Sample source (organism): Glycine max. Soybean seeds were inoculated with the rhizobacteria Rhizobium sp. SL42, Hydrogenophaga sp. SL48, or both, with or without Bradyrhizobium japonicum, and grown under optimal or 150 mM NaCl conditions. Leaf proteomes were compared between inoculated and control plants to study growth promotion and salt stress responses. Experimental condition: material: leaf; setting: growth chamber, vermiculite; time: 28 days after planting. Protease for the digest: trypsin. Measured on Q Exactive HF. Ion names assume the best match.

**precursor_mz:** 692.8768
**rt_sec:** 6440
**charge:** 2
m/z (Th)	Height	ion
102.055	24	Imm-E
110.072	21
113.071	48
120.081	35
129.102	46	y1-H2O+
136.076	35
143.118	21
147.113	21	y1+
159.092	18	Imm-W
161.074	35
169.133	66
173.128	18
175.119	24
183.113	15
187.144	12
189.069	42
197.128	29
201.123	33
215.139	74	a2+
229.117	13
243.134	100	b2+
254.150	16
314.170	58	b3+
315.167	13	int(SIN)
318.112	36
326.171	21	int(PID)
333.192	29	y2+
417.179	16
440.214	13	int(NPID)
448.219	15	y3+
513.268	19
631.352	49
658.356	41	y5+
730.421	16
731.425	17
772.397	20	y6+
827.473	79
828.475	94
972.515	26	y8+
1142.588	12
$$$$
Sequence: LEAVSINPIDWK
Confidence: high
Modified residues: none; Molecular formula: C64H101N15O19; Monoisotopic mass: 1383.7398 Da; Intensity explained: 39%; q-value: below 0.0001; Neutral mass: 1383.739 Da; Order not shown by the fragments: L1-E2, S5-I6, P8-I9